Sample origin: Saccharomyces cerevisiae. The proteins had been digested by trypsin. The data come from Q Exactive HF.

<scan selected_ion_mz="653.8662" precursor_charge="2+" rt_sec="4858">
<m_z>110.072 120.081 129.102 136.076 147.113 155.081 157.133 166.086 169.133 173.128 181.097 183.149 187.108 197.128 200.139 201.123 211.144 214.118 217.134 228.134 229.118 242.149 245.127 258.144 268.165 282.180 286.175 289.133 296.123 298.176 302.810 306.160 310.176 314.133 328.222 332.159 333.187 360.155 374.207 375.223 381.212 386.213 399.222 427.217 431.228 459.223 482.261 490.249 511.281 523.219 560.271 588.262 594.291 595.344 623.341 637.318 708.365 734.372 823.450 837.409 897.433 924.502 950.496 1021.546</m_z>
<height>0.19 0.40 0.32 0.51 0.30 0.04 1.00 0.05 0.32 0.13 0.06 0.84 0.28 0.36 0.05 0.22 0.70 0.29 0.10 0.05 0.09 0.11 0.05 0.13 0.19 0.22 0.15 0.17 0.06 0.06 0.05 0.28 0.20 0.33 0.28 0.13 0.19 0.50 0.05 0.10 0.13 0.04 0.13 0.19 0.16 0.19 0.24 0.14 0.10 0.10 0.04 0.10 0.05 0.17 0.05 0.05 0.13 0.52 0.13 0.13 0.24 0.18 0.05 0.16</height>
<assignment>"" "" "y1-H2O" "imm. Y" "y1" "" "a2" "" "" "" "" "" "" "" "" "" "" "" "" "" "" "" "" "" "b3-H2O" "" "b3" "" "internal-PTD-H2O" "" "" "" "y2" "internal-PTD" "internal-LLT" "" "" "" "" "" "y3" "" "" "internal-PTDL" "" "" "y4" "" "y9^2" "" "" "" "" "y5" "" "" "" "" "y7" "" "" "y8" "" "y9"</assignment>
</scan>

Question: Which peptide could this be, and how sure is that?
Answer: ALTPTDLLTAYK [99%]

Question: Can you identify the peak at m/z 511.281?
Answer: At m/z 511.281: y9^2, corresponding to the last 9 residues (PTDLLTAYK), charge 2+.

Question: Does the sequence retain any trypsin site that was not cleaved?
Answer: There are none.

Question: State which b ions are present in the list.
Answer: b3.